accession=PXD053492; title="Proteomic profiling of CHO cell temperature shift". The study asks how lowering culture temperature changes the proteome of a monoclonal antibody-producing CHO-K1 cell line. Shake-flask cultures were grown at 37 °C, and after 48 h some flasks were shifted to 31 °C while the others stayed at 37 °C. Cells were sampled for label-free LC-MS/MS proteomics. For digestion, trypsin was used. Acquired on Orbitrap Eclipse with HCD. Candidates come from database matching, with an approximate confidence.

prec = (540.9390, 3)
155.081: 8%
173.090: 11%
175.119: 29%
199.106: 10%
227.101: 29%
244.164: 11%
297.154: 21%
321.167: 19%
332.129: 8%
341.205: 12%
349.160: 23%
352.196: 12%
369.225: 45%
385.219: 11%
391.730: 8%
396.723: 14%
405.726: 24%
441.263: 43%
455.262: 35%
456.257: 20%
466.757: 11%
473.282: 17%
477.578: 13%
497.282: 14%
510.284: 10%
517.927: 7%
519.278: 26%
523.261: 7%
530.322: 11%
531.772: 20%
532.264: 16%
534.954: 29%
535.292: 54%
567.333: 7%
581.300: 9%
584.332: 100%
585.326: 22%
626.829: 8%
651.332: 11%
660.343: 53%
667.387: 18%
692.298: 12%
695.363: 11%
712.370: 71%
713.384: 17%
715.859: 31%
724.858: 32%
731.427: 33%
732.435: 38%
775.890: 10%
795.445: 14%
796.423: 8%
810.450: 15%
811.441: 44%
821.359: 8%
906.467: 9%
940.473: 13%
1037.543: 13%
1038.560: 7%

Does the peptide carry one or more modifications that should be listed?
No, nothing to report.

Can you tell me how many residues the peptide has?
It has 14 residues.

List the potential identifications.
ATEGTTQHQHLLER, probability 99%

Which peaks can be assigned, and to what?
{"b2-H2O": 155.081, "b2": 173.090, "y1": 175.119, "y7^2": 466.757, "y4": 530.322, "y9^2": 581.300, "y11-H2O^2": 651.332, "y11^2": 660.343, "y5": 667.387, "y12-H2O^2": 715.859, "y12^2": 724.858, "y6": 795.445}

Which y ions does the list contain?
y1, y4, y5, y6, y7, y9, y11 and y12.